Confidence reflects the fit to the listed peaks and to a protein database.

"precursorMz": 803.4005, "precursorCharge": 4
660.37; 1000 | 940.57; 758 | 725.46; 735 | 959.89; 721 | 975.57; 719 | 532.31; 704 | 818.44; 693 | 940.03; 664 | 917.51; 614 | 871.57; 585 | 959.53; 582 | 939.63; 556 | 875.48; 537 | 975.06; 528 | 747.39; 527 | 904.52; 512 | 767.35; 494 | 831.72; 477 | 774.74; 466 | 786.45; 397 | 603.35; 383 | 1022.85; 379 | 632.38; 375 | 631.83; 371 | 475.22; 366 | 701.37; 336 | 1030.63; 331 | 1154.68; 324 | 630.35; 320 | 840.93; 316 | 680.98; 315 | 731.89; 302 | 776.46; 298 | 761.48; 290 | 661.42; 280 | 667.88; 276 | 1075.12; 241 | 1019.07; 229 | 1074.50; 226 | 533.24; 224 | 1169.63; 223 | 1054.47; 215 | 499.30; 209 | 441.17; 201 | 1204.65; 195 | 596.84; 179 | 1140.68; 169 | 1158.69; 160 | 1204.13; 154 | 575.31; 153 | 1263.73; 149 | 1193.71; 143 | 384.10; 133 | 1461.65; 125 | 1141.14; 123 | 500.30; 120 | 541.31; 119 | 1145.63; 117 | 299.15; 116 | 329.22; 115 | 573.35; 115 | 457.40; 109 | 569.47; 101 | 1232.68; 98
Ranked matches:
1. GAVASLMAAVSTLLQHAGAGAAGDGTGAGSGAGEQAK | very likely, 90%
Mods: none
Elemental formula: C132H220N42O49S
Precursor error: -0.2 ppm
Source protein: Chaperone protein DnaK (dnaK, A0A1E7YMD0)
Observed mass: 3209.573 Da
Annotated peaks:
660.37; 1000 "y(7)" | 940.57; 758 "b(11)-H2O" | 725.46; 735 "none" | 959.89; 721 "none" | 975.57; 719 "none" | 532.31; 704 "y(5)" | 818.44; 693 "none" | 940.03; 664 "none" | 917.51; 614 "none" | 871.57; 585 "b(10)" | 959.53; 582 "none" | 939.63; 556 "b(21)(2+)" | 875.48; 537 "y(10)" | 975.06; 528 "b(22)(2+)" | 747.39; 527 "y(8)" | 904.52; 512 "none" | 767.35; 494 "y(19)(2+)" | 831.72; 477 "none" | 774.74; 466 "none" | 786.45; 397 "none" | 603.35; 383 "y(6)" | 1022.85; 379 "none" | 632.38; 375 "none" | 631.83; 371 "y(15)(2+)" | 475.22; 366 "y(4)" | 701.37; 336 "b(8)" | 1030.63; 331 "none" | 1154.68; 324 "b(13)-H2O" | 630.35; 320 "b(7)" | 840.93; 316 "none" | 680.98; 315 "none" | 731.89; 302 "none" | 776.46; 298 "none" | 761.48; 290 "none" | 661.42; 280 "y(7)+i" | 667.88; 276 "none" | 1075.12; 241 "none" | 1019.07; 229 "none" | 1074.50; 226 "none" | 533.24; 224 "y(5)+i" | 1169.63; 223 "none" | 1054.47; 215 "none" | 499.30; 209 "b(6)" | 441.17; 201 "none" | 1204.65; 195 "none" | 596.84; 179 "none" | 1140.68; 169 "none" | 1158.69; 160 "none" | 1204.13; 154 "b(28)(2+)" | 575.31; 153 "none" | 1263.73; 149 "none" | 1193.71; 143 "none" | 384.10; 133 "none" | 1461.65; 125 "y(18)" | 1141.14; 123 "none" | 500.30; 120 "none" | 541.31; 119 "none" | 1145.63; 117 "none" | 299.15; 116 "b(4)" | 329.22; 115 "y(3)-NH3" | 573.35; 115 "none" | 457.40; 109 "none" | 569.47; 101 "none" | 1232.68; 98 "b(29)(2+)"

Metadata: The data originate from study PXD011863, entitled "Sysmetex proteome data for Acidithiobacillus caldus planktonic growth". Material from Acidithiobacillus caldus was analysed. Recorded for this sample: material: planktonic cells. Peptides were generated by digestion with trypsin. Acquisition instrument: LTQ Orbitrap Elite. Fragment tolerance: 0.5 m/z.